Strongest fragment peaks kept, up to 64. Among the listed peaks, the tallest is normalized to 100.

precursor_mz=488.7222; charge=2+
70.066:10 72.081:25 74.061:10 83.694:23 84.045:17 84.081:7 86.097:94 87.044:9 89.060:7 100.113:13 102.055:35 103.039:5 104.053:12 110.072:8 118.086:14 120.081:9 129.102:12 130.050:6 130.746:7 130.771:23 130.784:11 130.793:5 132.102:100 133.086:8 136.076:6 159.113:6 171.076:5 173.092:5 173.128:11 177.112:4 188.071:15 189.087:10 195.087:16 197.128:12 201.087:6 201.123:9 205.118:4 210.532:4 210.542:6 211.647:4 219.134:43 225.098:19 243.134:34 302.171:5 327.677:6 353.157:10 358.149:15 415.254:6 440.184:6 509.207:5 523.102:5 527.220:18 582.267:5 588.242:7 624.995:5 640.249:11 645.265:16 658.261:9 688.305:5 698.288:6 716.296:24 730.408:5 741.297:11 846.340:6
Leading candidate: GHYTEGAEL 0.99
Modifications: none
Elemental formula: C42H61N11O16
Precursor mass error: +0.1 ppm
Bond coverage: 6 of 8
Precursor neutral mass: 975.430 Da
Peak identities: 132.102 y1, 195.087 b2, 358.149 b3, 588.242 b5, 645.265 b6, 716.296 b7, 243.134 y2-H2O, 698.288 b7-H2O, 688.305 a7, 74.061 imm T, 84.045 imm E-H2O, 86.097 imm L/I, 102.055 imm E, 110.072 imm H, 136.076 imm Y

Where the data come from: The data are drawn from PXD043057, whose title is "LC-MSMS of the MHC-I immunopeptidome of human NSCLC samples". The sample is from Homo sapiens. The sample: material: lung tumor tissue; clinical group: non-small cell lung carcinoma; extract: MHC class I immunoprecipitation (W6/32), eluted peptides. These are peptides measured without any protease digest. The spectra were recorded on orbitrap.